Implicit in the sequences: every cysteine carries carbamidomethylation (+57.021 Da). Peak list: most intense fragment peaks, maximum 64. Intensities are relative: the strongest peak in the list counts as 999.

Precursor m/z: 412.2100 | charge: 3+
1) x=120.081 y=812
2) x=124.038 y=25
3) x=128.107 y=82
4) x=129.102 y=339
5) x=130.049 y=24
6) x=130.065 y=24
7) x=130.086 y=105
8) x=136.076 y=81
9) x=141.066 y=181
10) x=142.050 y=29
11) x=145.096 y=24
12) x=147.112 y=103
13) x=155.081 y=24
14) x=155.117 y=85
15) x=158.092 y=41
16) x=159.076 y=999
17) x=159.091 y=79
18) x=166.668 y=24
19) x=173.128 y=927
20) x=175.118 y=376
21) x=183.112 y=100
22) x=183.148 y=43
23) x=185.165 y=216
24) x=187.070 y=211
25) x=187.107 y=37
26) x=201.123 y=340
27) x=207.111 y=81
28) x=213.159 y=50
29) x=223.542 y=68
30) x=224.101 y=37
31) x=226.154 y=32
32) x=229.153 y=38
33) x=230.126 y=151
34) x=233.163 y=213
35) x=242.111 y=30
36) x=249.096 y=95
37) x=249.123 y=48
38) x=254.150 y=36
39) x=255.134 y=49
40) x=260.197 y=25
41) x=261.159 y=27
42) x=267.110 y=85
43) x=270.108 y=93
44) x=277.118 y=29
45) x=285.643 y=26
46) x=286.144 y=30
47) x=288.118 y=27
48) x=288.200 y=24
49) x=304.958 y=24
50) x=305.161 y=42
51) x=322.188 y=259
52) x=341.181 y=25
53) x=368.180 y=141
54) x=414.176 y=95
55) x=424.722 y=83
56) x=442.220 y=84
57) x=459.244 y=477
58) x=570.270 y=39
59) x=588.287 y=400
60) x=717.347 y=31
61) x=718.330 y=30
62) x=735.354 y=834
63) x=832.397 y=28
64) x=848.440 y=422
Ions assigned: 175.118 (y1), 322.188 (y2), 459.244 (y3), 230.126 (y3++), 588.287 (y4), 735.354 (y5), 368.180 (y5++), 848.440 (y6), 424.722 (y6++), 187.070 (b2), 288.118 (b3), 158.092 (y1-NH3), 305.161 (y2-NH3), 442.220 (y3-NH3), 285.643 (y4-H2O++), 717.347 (y5-H2O), 718.330 (y5-NH3), 270.108 (b3-H2O), 159.076 (a2), 173.128 (TV-CO internal), 183.112 (TV-H2O internal), 185.165 (VI-CO internal), 201.123 (TV internal), 213.159 (VI internal), 233.163 (IF-CO internal), 249.096 (EH-H2O internal), 249.123 (FE-CO internal), 261.159 (IF internal), 267.110 (EH internal), 277.118 (FE internal), 414.176 (FEH internal), 120.081 (F immonium)
Shortlist:
* DATVIFEHFR - 99%
Calculated mass: 1233.6142 Da
Share of listed intensity explained: 81%
Backbone bonds with an ion: 8 of 9
Protein match: Testis-expressed protein 15 (Tex15, F8VPN2)

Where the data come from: Organism(s): Mus musculus. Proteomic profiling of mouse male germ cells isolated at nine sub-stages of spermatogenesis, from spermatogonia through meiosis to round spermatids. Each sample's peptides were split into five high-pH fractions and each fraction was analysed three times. Sample conditions: material: male germ cells; fraction: fraction 3. Proteolysis was carried out with trypsin. The fragmentation method was HCD, and the measurements were made on Q Exactive HF.